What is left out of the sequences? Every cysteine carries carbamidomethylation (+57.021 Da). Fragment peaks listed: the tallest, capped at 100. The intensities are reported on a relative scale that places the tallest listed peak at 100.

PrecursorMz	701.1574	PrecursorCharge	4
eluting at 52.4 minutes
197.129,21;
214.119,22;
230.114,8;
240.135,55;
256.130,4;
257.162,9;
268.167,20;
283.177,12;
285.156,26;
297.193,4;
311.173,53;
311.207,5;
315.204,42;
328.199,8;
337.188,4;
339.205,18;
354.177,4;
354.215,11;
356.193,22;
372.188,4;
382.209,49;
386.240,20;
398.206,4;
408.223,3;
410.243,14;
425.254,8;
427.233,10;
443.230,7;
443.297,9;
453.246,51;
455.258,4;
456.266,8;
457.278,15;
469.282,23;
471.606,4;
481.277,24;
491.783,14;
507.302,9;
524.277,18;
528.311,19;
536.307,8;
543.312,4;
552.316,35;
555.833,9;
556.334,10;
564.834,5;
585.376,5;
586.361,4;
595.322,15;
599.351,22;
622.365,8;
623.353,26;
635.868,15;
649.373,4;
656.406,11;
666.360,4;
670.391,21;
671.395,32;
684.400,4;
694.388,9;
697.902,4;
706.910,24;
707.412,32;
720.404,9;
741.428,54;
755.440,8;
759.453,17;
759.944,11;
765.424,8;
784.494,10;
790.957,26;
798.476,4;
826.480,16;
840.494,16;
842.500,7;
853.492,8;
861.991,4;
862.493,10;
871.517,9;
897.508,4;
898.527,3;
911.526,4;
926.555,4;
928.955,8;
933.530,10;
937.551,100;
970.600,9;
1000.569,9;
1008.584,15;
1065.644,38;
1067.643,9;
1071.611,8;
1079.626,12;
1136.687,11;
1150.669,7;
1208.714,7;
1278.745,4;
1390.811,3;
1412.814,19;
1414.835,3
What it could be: {"KKVDSILSVSAAAAAPAAAAAPVAAAAAAPAK": "99%"}
Mods: none
Molecular formula: C124H213N35O38
Calculated mass: 2800.5811 Da
Explained intensity: 63%
Bond coverage: 20 of 31
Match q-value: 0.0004
Source protein: 60S acidic ribosomal protein P1 beta (rplp1B, Q54JK3)
Residues: 49-80
Taxon: Dictyostelium discoideum
Precursor neutral mass: 2800.600 Da
Order not shown by the fragments: K1-L7, S10-A11, P30-K32
What each peak is: {"y11": 937.551, "internal AAP": 240.135, "y9": 741.428, "internal AAAP": 311.173, "internal PAAAAA": 453.246, "internal PAAAA": 382.209, "y3": 315.204, "b15++ isotope": 707.412, "internal AAAA": 285.156, "b17++": 790.957, "b15++": 706.910, "internal PVAAAA": 481.277, "y11++": 469.282, "internal AAA": 214.119, "y7": 599.351, "y8": 670.391, "y4": 386.240, "internal APV": 268.167, "y6": 528.311, "b15": 1412.814, "internal AAPV": 339.205, "y10": 840.494, "b18++": 826.480, "b13++": 635.868, "y12": 1008.584, "y5": 457.278, "internal PVAAA": 410.243, "y13": 1079.626, "b7": 784.494, "b11-H2O++ isotope": 556.334, "b9": 970.600, "b11-H2O++": 555.833, "b8": 871.517, "b16++": 755.440, "b19-NH3++": 853.492, "b21+++": 622.365, "internal SAA": 230.114, "y14": 1150.669, "b11++": 564.834, "b19++": 861.991, "y3-H2O": 297.193, "b15-H2O++": 697.902, "b15+++": 471.606, "b20++": 897.508}

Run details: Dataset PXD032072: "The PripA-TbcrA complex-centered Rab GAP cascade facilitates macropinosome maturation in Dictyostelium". This one is from Dictyostelium discoideum. Proteins were cut into peptides with trypsin. Fragmentation by HCD; spectra measured on Q Exactive.